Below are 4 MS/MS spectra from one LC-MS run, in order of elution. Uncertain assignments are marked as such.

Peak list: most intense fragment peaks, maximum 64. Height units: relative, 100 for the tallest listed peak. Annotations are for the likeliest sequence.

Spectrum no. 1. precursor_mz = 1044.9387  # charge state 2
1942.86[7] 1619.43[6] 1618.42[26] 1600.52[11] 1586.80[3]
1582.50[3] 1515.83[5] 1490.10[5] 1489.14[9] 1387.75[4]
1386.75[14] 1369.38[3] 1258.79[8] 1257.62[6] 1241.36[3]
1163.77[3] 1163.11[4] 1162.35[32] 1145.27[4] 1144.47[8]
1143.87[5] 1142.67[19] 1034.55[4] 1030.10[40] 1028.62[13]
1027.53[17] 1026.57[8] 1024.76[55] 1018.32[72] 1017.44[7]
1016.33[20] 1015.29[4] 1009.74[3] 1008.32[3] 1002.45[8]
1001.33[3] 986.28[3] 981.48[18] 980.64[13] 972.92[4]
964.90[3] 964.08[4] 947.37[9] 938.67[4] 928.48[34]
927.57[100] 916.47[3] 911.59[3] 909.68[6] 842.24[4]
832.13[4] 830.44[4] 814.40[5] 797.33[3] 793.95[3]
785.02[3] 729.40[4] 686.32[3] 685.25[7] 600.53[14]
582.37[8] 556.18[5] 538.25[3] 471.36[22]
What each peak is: [(471.36, "y4"), (600.53, "y5 +E"), (729.40, "y6 +E"), (830.44, "y7 +T"), (927.57, "y8 +P"), (1142.67, "y10 +SQ"), (1257.62, "y11 +D"), (1386.75, "y12 +E"), (1515.83, "y13 +E"), (1586.80, "y14 +A"), (793.95, "y14^2"), (980.64, "y17^2 +EED"), (947.37, "b8"), (1034.55, "b9 +S"), (1162.35, "b10 +Q"), (582.37, "y5-H2O"), (909.68, "y8-H2O"), (556.18, "b5-H2O"), (685.25, "b6-H2O"), (814.40, "b7-H2O"), (1016.33, "b9-H2O"), (1144.47, "b10-H2O"), (1600.52, "b14-H2O"), (928.48, "y8 M+1"), (1017.44, "b9-H2O M+1"), (1387.75, "y12 M+1")]
Ranked matches: {"EEEDAEEDSQPTEEPVQK": 0.99}
Chemical formula: C84H129N21O41
Mass error: -1.3 ppm

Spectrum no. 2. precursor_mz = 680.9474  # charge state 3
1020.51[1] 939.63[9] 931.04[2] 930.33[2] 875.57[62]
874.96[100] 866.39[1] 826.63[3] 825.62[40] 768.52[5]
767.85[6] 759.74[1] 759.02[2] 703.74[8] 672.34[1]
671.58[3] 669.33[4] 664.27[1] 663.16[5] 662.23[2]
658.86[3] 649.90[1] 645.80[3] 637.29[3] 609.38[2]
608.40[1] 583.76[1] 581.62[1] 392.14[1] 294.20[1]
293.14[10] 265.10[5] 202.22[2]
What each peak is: [(645.80, "y10^2"), (703.74, "y11^2 +D"), (767.85, "y12^2 +E"), (825.62, "y13^2 +D"), (874.96, "y14^2 +V"), (939.63, "y15^2 +E"), (293.14, "b2 +YE"), (265.10, "a2")]
Ranked matches: {"YEVDEDEEIDDEDNRR": 0.90}
Chemical formula: C81H121N23O39
Mass error: +0.6 ppm

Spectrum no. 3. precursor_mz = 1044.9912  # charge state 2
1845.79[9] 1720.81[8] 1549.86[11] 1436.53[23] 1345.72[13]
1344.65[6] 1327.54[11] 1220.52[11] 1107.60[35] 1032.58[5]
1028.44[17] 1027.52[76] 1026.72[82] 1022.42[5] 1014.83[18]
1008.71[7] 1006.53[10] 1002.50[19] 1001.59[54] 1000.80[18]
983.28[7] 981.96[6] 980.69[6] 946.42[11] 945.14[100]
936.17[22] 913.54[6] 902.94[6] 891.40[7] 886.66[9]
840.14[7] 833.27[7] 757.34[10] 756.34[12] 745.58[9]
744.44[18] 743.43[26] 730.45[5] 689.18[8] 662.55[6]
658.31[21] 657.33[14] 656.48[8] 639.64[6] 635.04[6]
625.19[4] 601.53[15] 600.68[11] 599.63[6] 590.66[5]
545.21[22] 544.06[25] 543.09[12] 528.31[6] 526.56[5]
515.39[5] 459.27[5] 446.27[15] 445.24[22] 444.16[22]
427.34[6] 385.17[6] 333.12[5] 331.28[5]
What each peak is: [(459.27, "y4"), (689.18, "y6 +TE"), (891.40, "y8 +AM"), (1006.53, "y9 +D"), (1107.60, "y10 +T"), (1220.52, "y11 +I"), (1436.53, "y13 +DT"), (1549.86, "y14 +I"), (1720.81, "y16 +GN"), (945.14, "y18^2 +PA"), (980.69, "y19^2 +A"), (1845.79, "b18"), (936.17, "y18-H2O^2"), (625.19, "a7")]
Ranked matches: {"EAPAGNIDTITDAMTESQPK": 0.99}
Chemical formula: C86H141N23O35S
Mass error: -0.1 ppm

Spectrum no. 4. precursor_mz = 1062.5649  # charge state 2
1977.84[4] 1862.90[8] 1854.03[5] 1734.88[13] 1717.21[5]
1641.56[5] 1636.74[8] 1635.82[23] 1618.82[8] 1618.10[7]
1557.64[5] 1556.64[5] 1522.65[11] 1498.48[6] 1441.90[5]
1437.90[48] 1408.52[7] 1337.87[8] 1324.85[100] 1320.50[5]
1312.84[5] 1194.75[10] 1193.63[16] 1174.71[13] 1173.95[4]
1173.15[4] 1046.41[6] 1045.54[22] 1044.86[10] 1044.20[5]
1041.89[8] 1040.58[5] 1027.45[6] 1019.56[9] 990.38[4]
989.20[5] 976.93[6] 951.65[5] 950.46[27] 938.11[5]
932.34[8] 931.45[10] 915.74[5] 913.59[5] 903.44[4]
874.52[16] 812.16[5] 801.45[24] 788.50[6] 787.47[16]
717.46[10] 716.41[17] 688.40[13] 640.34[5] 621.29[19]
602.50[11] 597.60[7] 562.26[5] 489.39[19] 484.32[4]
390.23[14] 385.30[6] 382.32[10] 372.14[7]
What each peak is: -
Ranked matches: not identified

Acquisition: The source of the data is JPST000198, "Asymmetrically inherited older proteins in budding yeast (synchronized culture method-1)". This one is from Saccharomyces cerevisiae. Conditions of this sample: material: daughter cells; treatment: alpha-factor synchronization; time: one cell cycle after G1 release; fraction: fraction 1. The peptides come from proteins digested with trypsin. Spectrometer: LTQ Orbitrap. Fragments were measured at unit resolution, so match them within 0.5 m/z.